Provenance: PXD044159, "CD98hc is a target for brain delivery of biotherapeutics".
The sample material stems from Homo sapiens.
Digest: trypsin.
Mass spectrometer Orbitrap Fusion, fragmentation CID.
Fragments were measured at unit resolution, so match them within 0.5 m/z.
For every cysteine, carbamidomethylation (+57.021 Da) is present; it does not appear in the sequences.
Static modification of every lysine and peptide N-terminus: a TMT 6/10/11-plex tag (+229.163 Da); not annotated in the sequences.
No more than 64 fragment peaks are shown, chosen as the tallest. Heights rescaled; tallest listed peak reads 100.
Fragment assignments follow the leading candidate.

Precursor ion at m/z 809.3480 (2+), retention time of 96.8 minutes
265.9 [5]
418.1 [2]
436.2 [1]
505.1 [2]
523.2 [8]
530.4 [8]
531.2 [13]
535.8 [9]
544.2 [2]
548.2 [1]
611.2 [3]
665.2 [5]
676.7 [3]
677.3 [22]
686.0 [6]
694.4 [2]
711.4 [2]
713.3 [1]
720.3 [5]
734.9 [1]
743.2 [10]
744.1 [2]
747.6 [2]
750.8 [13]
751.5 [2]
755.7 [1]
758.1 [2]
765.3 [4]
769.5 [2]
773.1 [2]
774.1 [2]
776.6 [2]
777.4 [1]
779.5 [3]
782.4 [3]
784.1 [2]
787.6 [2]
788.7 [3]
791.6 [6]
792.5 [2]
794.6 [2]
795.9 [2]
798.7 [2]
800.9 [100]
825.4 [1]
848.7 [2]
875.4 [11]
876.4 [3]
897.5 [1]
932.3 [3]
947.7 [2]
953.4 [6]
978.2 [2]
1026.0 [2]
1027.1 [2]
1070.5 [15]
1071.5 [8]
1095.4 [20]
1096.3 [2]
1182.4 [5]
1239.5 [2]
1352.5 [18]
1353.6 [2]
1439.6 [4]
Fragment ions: 1095.4 b(7) | 1352.5 b(10) | 875.4 b(5) | 743.2 y(7) | 523.2 y(5) | 953.4 y(9) | 1182.4 b(8) | 665.2 b(3) | 265.9 y(2) | 1439.6 b(11) | 932.3 b(6) | 876.4 b(5) iso1 | 1353.6 b(10) iso1 | 1096.3 b(7) iso1 | 1239.5 b(9)
Match: CDCPLGYSGLSC
Confidence: 99%
PTMs: only the fixed ones
Chemical formula: C63[13C]4H105N16[15N]O23S3
Monoisotopic mass: 1616.6836 Da
Error: -1.3 ppm
Share of listed intensity explained: 28%
Bond coverage: 8 of 11
From protein: Laminin subunit alpha-2 (LAMA2, P24043)
Protein's organism: Homo sapiens